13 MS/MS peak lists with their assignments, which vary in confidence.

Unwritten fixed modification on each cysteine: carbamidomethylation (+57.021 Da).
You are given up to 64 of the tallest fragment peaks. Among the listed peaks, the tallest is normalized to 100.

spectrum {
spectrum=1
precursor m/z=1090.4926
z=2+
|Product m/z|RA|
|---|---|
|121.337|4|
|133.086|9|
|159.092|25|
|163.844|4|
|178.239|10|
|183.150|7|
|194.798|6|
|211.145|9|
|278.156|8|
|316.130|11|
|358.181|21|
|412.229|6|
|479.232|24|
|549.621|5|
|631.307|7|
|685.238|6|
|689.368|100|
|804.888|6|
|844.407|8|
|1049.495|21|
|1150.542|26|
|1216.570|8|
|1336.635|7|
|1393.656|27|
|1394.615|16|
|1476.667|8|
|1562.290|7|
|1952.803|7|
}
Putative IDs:
1) WENPLM(ox)GWTSTGDPLSNMK [0.90]
Cleavages seen: 8 of 18; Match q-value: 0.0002
Identified fragments: y6 (689.368); y13 (1393.656); y11 (1150.542); Imm-W (159.092); y4 (479.232); y10 (1049.495); int PLM(ox) (358.181); b2 (316.130); int PL (211.145); y8-NH3 (844.407); y2 (278.156); y12 (1336.635); int PL-CO (183.150)

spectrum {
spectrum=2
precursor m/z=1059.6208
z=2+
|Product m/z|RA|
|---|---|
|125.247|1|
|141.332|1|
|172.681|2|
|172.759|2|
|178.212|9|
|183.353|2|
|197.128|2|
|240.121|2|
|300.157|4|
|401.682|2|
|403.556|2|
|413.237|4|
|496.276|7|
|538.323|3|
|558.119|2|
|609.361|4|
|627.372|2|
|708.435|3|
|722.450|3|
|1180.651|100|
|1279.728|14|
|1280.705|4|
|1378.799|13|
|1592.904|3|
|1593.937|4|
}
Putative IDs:
1) ALDIITIVVPPALPAAMTVGR [0.90]
Cleavages seen: 7 of 20; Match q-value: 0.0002; Source protein: Cation-transporting ATPase (LOC113498179, A0A7E5W062)
Identified fragments: y12 (1180.651); y13 (1279.728); y14 (1378.799); b4 (413.237); b3 (300.157); b6-H2O (609.361); b7-H2O (722.450); y16 (1592.904); b6 (627.372); int VP (197.128)

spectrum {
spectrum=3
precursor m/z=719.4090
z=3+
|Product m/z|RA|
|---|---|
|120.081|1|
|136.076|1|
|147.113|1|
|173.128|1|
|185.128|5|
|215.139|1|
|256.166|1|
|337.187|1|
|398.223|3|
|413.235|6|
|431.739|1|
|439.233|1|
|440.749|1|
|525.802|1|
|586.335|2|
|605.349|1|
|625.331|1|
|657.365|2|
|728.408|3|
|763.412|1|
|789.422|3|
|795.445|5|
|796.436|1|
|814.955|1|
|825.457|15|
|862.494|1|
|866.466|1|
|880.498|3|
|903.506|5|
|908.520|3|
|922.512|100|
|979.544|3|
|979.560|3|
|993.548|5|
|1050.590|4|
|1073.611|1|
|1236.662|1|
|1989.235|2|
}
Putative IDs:
1) LAAPAGAAGTVVALAPPAAPNTVR [0.90]
Cleavages seen: 11 of 23; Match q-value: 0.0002; Source protein: 5'-3' exoribonuclease 1 (LOC113502334, A0A7E5WHN5)
Identified fragments: y9 (922.512); y8 (825.457); y8++ (413.235); y10 (993.548); b2 (185.128); b13 (1050.590); y7 (728.408); b11 (880.498); b12 (979.560); y5 (586.335); y6 (657.365); b11-H2O (862.494); b3 (256.166); b8-H2O (605.349); int APPA (337.187); b10-H2O (763.412)

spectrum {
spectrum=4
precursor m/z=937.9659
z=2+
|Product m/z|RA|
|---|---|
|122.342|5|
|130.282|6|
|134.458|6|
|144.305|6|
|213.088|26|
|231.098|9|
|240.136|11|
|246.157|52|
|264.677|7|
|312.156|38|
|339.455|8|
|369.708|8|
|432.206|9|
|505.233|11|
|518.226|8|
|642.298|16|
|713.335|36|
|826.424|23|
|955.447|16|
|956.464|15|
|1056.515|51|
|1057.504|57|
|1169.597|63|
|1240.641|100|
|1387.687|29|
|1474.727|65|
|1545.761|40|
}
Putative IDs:
1) ETVASFALTEIAHGSDAR [0.99]
Cleavages seen: 13 of 17; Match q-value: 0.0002; Source protein: Acyl-coenzyme A oxidase (LOC113508797, A0A7E5X5H0)
Identified fragments: y12 (1240.641); y14 (1474.727); y11 (1169.597); y2 (246.157); y10 (1056.515); y15 (1545.761); b3-H2O (312.156); y7 (713.335); y13 (1387.687); b2-H2O (213.088); y8 (826.424); y6 (642.298); y9 (955.447); y5 (505.233); b2 (231.098)

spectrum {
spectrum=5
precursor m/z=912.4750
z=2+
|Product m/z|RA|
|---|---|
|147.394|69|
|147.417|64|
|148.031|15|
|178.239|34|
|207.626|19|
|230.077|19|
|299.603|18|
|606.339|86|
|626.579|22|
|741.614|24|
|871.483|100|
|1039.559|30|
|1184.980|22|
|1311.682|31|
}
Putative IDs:
1) VSPASAGGASPAPPAPPAGHK [0.60]
2) anything else [0.40]
Identified fragments: y9 (871.483); y6 (606.339); y15 (1311.682); y11 (1039.559)

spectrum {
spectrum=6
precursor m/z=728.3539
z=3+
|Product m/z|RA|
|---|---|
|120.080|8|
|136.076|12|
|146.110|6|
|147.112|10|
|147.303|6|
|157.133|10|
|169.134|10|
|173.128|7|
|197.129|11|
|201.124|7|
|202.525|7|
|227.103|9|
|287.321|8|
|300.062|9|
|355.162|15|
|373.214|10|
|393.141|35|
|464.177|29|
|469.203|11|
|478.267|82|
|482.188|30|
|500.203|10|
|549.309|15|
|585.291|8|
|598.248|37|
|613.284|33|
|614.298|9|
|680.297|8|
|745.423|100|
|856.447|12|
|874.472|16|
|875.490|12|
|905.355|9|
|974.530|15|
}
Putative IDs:
1) EPDSAIPEQNEVEPVAPSFK [0.90]
Cleavages seen: 8 of 19; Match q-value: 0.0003; Source protein: Uncharacterized protein LOC113499339 isoform X1 (LOC113499339, A0A7E5W505)
Identified fragments: y7 (745.423); y4 (478.267); int PEQNE (598.248); b6 (613.284); b5-H2O (482.188); y8 (874.472); y5 (549.309); int PEQ (355.162); y8-H2O (856.447); int PV (197.129); int PEQN (469.203); b5 (500.203); y7++ (373.214); int PV-CO (169.134); y1 (147.112); b2 (227.103); Imm-F (120.080); a6 (585.291)

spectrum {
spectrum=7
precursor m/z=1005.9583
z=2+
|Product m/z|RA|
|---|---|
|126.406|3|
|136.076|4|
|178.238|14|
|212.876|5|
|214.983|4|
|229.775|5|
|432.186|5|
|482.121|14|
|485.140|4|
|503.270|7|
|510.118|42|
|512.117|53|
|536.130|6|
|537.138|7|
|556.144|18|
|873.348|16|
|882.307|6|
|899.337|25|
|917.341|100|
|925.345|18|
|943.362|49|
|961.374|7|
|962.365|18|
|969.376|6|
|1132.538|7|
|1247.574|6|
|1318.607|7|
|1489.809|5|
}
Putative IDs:
1) LDYDSVADTYEHVGPAMK [0.60]
2) anything else [0.40]
Identified fragments: y10 (1132.538); y5 (503.270); y12 (1318.607); y11 (1247.574); Imm-Y (136.076)

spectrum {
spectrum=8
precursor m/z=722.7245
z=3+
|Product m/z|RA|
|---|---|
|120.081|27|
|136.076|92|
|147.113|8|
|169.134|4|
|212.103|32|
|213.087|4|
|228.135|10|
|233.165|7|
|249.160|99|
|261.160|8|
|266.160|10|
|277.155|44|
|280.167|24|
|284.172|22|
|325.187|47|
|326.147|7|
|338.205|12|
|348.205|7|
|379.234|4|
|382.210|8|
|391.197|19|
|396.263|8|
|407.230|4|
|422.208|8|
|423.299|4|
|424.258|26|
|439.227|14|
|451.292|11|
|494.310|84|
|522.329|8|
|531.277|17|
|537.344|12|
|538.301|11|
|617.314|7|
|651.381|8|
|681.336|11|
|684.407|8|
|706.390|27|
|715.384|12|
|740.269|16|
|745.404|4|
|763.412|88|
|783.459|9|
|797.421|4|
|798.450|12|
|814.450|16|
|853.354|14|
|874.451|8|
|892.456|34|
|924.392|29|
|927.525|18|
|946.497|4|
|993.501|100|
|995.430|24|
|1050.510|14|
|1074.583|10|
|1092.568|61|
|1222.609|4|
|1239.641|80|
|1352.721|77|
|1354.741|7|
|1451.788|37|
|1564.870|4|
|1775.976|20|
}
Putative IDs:
1) YLNPNLVLFVTEGPDPLHK [0.99]
Cleavages seen: 14 of 18; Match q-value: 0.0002; Source protein: ER membrane protein complex subunit 1 (LOC113496338, A0A7E5VSR4)
Identified fragments: y9 (993.501); a2 (249.160); Imm-Y (136.076); y7 (763.412); y4 (494.310); y11 (1239.641); y12 (1352.721); y10 (1092.568); int LNP (325.187); b2 (277.155); y13 (1451.788); y8 (892.456); int NP (212.103); Imm-F (120.081); y6 (706.390); int PNLV (424.258); y2 (284.172); y16 (1775.976); b3 (391.197); b8 (927.525); b7 (814.450); int LNPN (439.227); int PNLVL (537.344); b6 (715.384); int LN (228.135); y2-H2O (266.160); int PNLVLF (684.407); y1 (147.113); int LF (261.160); y7++ (382.210); y8-H2O (874.451); int NPN (326.147); int LF-CO (233.165); int PLH (348.205); y7-H2O (745.404); y14 (1564.870); b7-NH3 (797.421); int PD (213.087); y11-NH3 (1222.609)

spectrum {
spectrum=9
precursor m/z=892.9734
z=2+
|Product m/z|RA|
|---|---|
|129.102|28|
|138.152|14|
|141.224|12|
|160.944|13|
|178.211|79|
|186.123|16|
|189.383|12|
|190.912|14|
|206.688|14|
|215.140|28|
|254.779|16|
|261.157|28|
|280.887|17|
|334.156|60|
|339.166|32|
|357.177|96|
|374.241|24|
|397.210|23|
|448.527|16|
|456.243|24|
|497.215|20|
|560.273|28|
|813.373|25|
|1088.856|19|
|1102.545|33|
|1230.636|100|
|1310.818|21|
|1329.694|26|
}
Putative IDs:
1) ELNVVKEENENLLNK [0.90]
Cleavages seen: 6 of 14; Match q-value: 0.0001; Source protein: Golgin subfamily A member 4-like isoform X1 (LOC113492689, A0A7E5VCV9)
Identified fragments: y10 (1230.636); b3 (357.177); y9 (1102.545); b3-H2O (339.166); a2 (215.140); y2 (261.157); y1-H2O (129.102); y11 (1329.694); b4 (456.243); y3 (374.241)

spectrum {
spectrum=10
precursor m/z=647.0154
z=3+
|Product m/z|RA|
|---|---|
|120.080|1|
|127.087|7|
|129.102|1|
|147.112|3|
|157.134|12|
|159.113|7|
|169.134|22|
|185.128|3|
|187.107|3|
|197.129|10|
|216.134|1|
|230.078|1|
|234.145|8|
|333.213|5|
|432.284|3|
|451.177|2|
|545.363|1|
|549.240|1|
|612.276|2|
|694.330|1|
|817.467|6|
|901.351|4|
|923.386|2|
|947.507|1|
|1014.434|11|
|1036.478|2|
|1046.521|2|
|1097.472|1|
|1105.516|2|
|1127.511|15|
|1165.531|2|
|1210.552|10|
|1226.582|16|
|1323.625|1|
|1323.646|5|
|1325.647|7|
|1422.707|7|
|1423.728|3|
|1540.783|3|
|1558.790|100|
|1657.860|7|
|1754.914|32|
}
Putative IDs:
1) ALPVPERNDCEIIVVSK [0.99]
Cleavages seen: 8 of 16; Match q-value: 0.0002; Source protein: Nuclear receptor coactivator 5 (LOC113501070, A0A7E5WCI1)
Identified fragments: y13 (1558.790); y15 (1754.914); int PV-CO (169.134); a2 (157.134); int PV (197.129); y2 (234.145); int VS-CO (159.113); y14 (1657.860); y3 (333.213); b2 (185.128); y13-H2O (1540.783); y4 (432.284); y1 (147.112); int VS (187.107); int PERND (612.276); y1-H2O (129.102); y5 (545.363); int ND (230.078); y2-H2O (216.134)

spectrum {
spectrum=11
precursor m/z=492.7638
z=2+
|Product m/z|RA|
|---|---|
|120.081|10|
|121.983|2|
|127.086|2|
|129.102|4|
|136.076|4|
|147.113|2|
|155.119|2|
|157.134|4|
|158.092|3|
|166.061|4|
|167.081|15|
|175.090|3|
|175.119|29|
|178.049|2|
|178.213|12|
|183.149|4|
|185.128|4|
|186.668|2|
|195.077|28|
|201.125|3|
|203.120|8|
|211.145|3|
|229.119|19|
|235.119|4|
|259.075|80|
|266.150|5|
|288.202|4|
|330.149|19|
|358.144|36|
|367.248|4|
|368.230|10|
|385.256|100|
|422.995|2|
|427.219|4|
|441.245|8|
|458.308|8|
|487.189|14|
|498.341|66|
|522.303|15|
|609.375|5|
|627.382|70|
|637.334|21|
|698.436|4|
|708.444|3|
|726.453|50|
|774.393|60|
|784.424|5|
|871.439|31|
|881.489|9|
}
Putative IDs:
1) (pyro)-QM(ox)VELLPR [0.50]
2) (pyro)-QM(ox)VLELPR [0.25]
3) anything else [0.25]
Identified fragments for the leading candidate: y3 (385.256); b2 (259.075); y5 (627.382); y4 (498.341); y6 (726.453); b3 (358.144); y1 (175.119); b2-CH4SO (195.077); int VE (229.119); a3 (330.149); b4 (487.189); y3-NH3 (368.230); y5-H2O (609.375); int LP-CO (183.149); y3-H2O (367.248); y6-H2O (708.444); int VE-CO (201.125); y1-NH3 (158.092); int LP (211.145)

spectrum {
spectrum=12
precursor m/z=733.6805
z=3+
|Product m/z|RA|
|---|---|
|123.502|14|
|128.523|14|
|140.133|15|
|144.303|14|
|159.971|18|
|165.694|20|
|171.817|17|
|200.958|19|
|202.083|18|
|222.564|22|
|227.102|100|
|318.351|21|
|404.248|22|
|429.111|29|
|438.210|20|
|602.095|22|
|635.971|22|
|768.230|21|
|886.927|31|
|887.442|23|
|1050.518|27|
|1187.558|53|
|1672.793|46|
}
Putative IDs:
1) SNPEVNSNAVHTQSSNEIGSK [0.90]
Cleavages seen: 5 of 20; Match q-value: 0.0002; Source protein: Gamma-tubulin complex component 6 (LOC113495581, A0A7E5VPD4)
Identified fragments: y11 (1187.558); y16 (1672.793); y10 (1050.518); y4 (404.248); b2 (202.083)

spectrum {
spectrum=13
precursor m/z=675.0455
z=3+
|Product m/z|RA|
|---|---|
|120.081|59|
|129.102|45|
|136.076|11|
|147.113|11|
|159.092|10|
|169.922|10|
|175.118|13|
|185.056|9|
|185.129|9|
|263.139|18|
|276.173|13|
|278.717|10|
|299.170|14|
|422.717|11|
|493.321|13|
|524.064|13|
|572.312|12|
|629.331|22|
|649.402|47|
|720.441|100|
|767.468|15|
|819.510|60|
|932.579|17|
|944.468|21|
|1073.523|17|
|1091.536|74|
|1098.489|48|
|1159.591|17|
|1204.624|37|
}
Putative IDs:
1) KVSGGALEDSFLVAGVAFKK [0.90]
Cleavages seen: 6 of 19; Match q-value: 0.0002; Source protein: T-complex protein 1 subunit eta (LOC113507248, A0A7E5WZQ1)
Identified fragments: y7 (720.441); b11 (1091.536); y8 (819.510); Imm-F (120.081); y6 (649.402); y1-H2O (129.102); b12 (1204.624); b10 (944.468); b11-H2O (1073.523); int GGAL (299.170); int FK (276.173); y1 (147.113); int AL (185.129)

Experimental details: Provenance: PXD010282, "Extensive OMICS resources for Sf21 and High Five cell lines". Organisms in this study: Spodoptera frugiperda and Trichoplusia ni. The digest was prepared with trypsin. The peak lists were processed by MaxQuant, which moves fragments of known charge to their 1+ m/z.